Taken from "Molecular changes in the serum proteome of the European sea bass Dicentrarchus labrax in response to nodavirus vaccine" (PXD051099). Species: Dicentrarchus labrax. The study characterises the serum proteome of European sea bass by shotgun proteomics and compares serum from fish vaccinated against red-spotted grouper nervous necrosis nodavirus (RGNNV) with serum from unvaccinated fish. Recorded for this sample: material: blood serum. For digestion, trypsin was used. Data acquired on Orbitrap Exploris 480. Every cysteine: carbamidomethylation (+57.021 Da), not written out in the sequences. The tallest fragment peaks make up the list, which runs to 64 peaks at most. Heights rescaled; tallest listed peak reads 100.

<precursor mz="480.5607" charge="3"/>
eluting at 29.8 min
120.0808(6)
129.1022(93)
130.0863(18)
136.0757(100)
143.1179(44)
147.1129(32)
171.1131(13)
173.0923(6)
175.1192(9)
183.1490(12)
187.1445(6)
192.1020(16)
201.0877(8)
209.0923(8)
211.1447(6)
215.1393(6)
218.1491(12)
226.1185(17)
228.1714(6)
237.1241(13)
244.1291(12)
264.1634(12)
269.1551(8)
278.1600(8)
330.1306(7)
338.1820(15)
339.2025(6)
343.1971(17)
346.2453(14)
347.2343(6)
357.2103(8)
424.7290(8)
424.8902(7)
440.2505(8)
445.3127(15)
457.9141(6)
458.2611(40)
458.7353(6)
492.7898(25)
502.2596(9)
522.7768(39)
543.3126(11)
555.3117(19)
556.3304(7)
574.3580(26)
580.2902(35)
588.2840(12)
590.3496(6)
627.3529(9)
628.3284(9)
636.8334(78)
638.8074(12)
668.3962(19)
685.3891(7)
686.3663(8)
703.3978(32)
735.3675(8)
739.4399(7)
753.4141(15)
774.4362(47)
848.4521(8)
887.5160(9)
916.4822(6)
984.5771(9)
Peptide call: YTGDSYYKDSLK (high)
Elemental formula: C65H94N14O23; Calculated monoisotopic mass: 1438.6616 Da; Matched intensity: 29%; Cleavages seen: 8 of 11; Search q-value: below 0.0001; Protein match: Ig-like domain-containing protein (A0A8P4GDD3); Location: 85-96
Annotated peaks: y1 at 147.1129, y3 at 347.2343, y5 at 590.3496, y6 at 753.4141, y7 at 916.4822, y8²⁺ at 502.2596, y10²⁺ at 588.2840, y11²⁺ at 638.8074, y1-H2O at 129.1022, y1-NH3 at 130.0863, a2 at 237.1241, immonium Y at 136.0757
Looks chimeric with: NKITPLAEEVKAK (3+, m/z 480.95): y2 at 218.1491, y3 at 346.2453, y4 at 445.3127, y5 at 574.3580, y6 at 703.3978, y7 at 774.4362, y8 at 887.5160, y9 at 984.5771